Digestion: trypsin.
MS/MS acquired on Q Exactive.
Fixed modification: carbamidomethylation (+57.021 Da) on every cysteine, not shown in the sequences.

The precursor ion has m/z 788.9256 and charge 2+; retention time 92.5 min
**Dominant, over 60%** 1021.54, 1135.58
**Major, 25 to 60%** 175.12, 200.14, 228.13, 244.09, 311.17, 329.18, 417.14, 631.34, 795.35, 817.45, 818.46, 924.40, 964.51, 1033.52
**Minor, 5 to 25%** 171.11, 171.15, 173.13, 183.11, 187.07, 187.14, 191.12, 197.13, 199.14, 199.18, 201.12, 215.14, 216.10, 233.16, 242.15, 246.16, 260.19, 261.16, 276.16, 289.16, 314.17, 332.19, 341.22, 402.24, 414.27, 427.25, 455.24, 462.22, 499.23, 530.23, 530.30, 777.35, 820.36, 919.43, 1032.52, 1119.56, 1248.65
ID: LTNINGFSVTQINR
Conf.: secure
Elemental formula: C68H113N21O22
Bonds covered: 11 of 13
Interpreted peaks:
mz,ion
175.12,y1
289.16,y2
402.24,y3
530.30,y4
631.34,y5
817.45,y7
964.51,y8
1021.54,y9
1135.58,y10
1248.65,y11
215.14,b2
329.18,b3
197.13,b2-H2O
311.17,b3-H2O
187.14,a2
173.13,VT-CO internal
183.11,VT-H2O internal
200.14,NI-CO internal
201.12,VT internal
216.10,TN internal
228.13,NI internal
242.15,QI internal